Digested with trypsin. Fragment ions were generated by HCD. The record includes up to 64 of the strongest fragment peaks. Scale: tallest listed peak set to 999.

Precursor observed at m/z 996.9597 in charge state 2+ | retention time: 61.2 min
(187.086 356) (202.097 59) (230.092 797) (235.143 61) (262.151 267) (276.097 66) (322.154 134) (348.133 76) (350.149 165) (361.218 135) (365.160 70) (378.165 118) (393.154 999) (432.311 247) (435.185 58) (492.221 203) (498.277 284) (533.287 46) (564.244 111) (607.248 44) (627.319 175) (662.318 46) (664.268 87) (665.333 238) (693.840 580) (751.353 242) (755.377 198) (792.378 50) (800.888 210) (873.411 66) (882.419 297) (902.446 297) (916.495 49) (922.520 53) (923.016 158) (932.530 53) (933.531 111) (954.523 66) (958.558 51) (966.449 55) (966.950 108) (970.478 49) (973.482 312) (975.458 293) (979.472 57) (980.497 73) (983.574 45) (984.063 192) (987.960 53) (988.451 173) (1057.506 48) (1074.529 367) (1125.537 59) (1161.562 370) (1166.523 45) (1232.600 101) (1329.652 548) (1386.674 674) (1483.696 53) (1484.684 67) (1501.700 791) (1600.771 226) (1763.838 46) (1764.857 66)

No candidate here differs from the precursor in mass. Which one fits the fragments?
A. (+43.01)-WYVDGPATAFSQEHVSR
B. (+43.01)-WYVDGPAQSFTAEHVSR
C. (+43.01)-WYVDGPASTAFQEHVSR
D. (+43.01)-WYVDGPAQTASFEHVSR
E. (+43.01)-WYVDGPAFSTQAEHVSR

C = (+43.01)-WYVDGPASTAFQEHVSR. The b and y ions that match come to 22 for A, 21 for B, 25 for C, 21 for D and 21 for E.

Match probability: 99%
Peak identities: 202.10 = a(1); 230.09 = b(1); 262.15 = y(2); 361.22 = y(3); 365.16 = a(2); 378.17 = internal YVD; 393.15 = b(2); 435.19 = internal YVDG; 492.22 = b(3); 498.28 = y(4); 607.25 = b(4); 627.32 = y(5); 664.27 = b(5); 665.33 = y(12)++; 693.84 = y(13)++; 751.35 = y(14)++; 755.38 = y(6); 792.38 = y(15)-NH3++; 800.89 = y(15)++; 873.41 = y(16)-H2O++; 882.42 = y(16)++; 902.45 = y(7); 973.48 = y(8); 987.96 = parent-H2O++; 988.45 = parent-NH3++; 1057.51 = y(9)-NH3; 1074.53 = y(9); 1161.56 = y(10); 1232.60 = y(11); 1329.65 = y(12); 1386.67 = y(13); 1483.70 = y(14)-H2O; 1484.68 = y(14)-NH3; 1501.70 = y(14); 1600.77 = y(15); 1763.84 = y(16)